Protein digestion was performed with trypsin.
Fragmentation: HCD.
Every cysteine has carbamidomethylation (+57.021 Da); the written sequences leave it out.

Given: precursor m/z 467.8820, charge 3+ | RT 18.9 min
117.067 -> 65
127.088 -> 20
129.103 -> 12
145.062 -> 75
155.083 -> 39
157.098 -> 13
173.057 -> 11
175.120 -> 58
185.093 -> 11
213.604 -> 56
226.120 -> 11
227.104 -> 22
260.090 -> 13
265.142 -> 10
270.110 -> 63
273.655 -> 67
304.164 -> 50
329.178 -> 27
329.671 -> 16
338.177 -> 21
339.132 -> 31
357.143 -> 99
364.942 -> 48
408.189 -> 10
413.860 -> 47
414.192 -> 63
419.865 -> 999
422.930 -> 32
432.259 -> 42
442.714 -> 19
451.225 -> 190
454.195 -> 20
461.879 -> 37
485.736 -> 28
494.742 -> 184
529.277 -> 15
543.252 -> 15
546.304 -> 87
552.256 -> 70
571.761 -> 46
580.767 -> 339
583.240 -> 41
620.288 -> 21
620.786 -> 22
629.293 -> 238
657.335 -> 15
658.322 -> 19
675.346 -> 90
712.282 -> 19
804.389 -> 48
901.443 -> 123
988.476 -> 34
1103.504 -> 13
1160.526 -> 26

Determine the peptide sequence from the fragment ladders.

Taking the precursor at m/z 467.8820 with its charge of 3+, we get a neutral mass of 1400.624 Da.

y series, read from the C-terminus, beginning at water plus a proton (19.018):
y1 175.120: +156.102 = R
y2 304.164: +129.044 = E
y3 432.259: +128.095 = K
y4 546.304: +114.045 = N
y5 675.346: +129.042 = E
y6 804.389: +129.043 = E
y7 901.443: +97.054 = P
y8 988.476: +87.033 = S
y9 1103.504: +115.028 = D
y10 1160.526: +57.022 = G
Interval from the last y ion to the full peptide (MH+): 241.11 = a stretch of undetermined residues

Reading, N- to C-terminus: <241.11>GDSPEENKER (unresolved stretches are given as masses).

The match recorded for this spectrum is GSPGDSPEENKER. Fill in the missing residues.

Gap 241.11 -> GSP (241.106)
Peptide mass: 1400.617 Da (calculated).

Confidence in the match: 99%
Peak identities:
* 175.12 = y1
* 304.16 = y2
* 432.26 = y3
* 546.30 = y4
* 273.66 = y4²⁺
* 675.35 = y5
* 338.18 = y5²⁺
* 804.39 = y6
* 901.44 = y7
* 451.23 = y7²⁺
* 988.48 = y8
* 494.74 = y8²⁺
* 1103.50 = y9
* 552.26 = y9²⁺
* 1160.53 = y10
* 580.77 = y10²⁺
* 629.29 = y11²⁺
* 419.87 = y11³⁺
* 145.06 = b2
* 529.28 = y4-NH3
* 265.14 = y4-NH3²⁺
* 657.34 = y5-H2O
* 658.32 = y5-NH3
* 442.71 = y7-NH3²⁺
* 485.74 = y8-H2O²⁺
* 543.25 = y9-H2O²⁺
* 571.76 = y10-H2O²⁺
* 620.29 = y11-H2O²⁺
* 620.79 = y11-NH3²⁺
* 117.07 = a2
* 461.88 = prec-H2O³⁺
* 127.09 = PG-CO internal
* 155.08 = PG internal
* 157.10 = SP-CO internal
* 173.06 = GD internal
* 185.09 = SP internal
* 227.10 = PE internal
* 260.09 = GDS internal
* 270.11 = PGD internal
* 357.14 = SPGD internal
* 454.20 = PGDSP internal
* 583.24 = PGDSPE internal